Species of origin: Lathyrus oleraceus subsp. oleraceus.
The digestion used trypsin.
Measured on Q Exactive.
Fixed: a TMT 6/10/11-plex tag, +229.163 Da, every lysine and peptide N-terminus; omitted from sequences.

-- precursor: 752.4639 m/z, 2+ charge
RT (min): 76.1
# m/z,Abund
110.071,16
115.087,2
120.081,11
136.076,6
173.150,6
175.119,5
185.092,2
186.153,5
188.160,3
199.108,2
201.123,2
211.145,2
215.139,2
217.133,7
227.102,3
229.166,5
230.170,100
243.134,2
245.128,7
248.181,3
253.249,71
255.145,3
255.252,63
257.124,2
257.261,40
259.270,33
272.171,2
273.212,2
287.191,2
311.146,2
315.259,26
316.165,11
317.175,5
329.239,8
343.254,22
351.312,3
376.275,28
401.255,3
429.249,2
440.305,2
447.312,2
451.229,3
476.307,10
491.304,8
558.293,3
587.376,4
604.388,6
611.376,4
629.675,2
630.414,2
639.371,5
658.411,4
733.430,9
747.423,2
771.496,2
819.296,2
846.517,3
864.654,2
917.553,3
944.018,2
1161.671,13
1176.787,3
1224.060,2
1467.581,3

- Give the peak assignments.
  whole tag at 230.170, y1 at 376.275, a1 at 315.259, b1 at 343.254, y8 at 1161.671, immonium F at 120.081, PFA internal at 316.165, y4 at 733.430, y2 at 491.304, y3 at 604.388, b3 at 587.376, b4 at 658.411, PFAIE internal at 558.293, y5 at 846.517, y6 at 917.553, PFAI internal at 429.249, a4 at 630.414, b5 at 771.496, b2 at 440.305

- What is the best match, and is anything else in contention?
  LPFAIEIDK (secure, 99%)

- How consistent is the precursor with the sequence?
  Theoretical m/z = 752.4630, thus error = +1.2 ppm.

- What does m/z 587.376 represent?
  The ion b3 accounts for m/z 587.376: the first 3 residues (LPF), charge 1+.